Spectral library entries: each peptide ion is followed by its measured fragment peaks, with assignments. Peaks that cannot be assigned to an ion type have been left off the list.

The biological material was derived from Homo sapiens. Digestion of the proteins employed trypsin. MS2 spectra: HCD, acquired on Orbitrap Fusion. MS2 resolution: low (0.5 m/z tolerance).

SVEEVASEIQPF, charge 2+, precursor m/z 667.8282
120.0,107 (immonium F) | 159.1,126 (a2) | 166.1,69 (y1) | 187.2,109 (b2) | 263.1,999 (y2) | 288.2,32 (a3) |
316.1,52 (b3) | 373.2,71 (y3-18) | 391.2,34 (y3) | 445.2,105 (b4) | 516.2,71 (a5) | 526.2,59 (b5-18) |
544.3,76 (b5) | 545.2,35 (b5 iso1) | 597.3,51 (b6-18) | 615.3,93 (b6) | 774.5,47 (y7-17) | 813.4,131 (b8-18) |
814.4,43 (b8-18 iso1) | 831.5,45 (b8) | 873.4,108 (y8-17) | 926.5,37 (b9-18)
Probability: 0.99

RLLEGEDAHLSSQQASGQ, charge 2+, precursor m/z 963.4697
186.1,190 (y2-18) | 204.1,407 (y2) | 366.2,230 (b3-17) | 490.3,248 (y5) | 512.4,223 (b4) | 783.1,839 (b14(2+)) |
792.5,303 (y8) | 813.6,312 (b7) | 818.7,999 (b15(2+)) | 862.2,515 (b16(2+)) | 884.4,191 (b8) | 890.8,414 (b17(2+)) |
905.5,236 (y9) | 954.4,584 (prec-18(2+)) | 1021.5,451 (b9) | 1042.5,226 (y10) | 1134.8,500 (b10) | 1135.7,316 (b10 iso1) |
1221.7,184 (b11) | 1436.7,244 (b13)
Probability: 0.99

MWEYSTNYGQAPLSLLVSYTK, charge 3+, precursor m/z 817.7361
130.1,134 (y1-17) | 136.1,486 (immonium Y) | 159.1,117 (immonium W) | 290.2,316 (a2) | 318.1,276 (b2) | 411.4,110 (y3) |
447.2,194 (b3) | 498.3,227 (y4) | 560.8,481 (y10(2+)) | 580.3,119 (y5-17) | 596.4,144 (y11(2+)) | 597.3,220 (y5) |
651.4,90 (y12-18(2+)) | 697.2,128 (b5) | 710.4,221 (y6) | 711.5,110 (y6 iso1) | 823.5,141 (y7) | 910.6,452 (y8) |
911.5,151 (y8 iso1) | 1023.5,104 (y9) | 1075.5,98 (b8) | 1120.7,999 (y10) | 1121.7,617 (y10 iso1) | 1191.8,195 (y11) |
1192.7,181 (y11 iso1)
Probability: 0.99

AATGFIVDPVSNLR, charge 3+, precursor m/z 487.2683
115.1,132 (a2) | 120.0,185 (immonium F) | 143.0,113 (b2) | 175.1,86 (y1) | 288.2,55 (y2) | 343.3,538 (y6(2+)) |
401.1,85 (y7(2+)) | 402.3,103 (y3) | 420.2,123 (a5) | 448.3,180 (b5) | 449.2,43 (b5 iso1) | 472.2,61 (y4-17) |
489.3,999 (y4) | 490.3,225 (y4 iso1) | 543.3,201 (b6-18) | 544.3,75 (b6-18 iso1) | 561.4,177 (b6) | 588.3,277 (y5) |
589.4,77 (y5 iso1) | 642.4,48 (b7-18) | 660.4,47 (b7) | 668.4,39 (y6-17) | 685.4,971 (y6) | 686.4,281 (y6 iso1) |
775.4,65 (b8) | 800.5,256 (y7) | 801.4,103 (y7 iso1) | 899.5,113 (y8) | 900.5,48 (y8 iso1)
Probability: 0.99

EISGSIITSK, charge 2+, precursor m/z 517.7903
129.1,138 (y1-18) | 147.1,89 (y1) | 215.2,999 (a2) | 225.1,105 (b2-18) | 234.1,58 (y2) | 243.1,191 (b2) |
312.1,49 (b3-18) | 335.1,174 (y3) | 446.2,56 (a5) | 448.3,74 (y4) | 648.5,78 (y6) | 688.4,99 (y7-17) |
705.4,156 (y7) | 792.5,659 (y8) | 793.5,200 (y8 iso1)
Probability: 0.99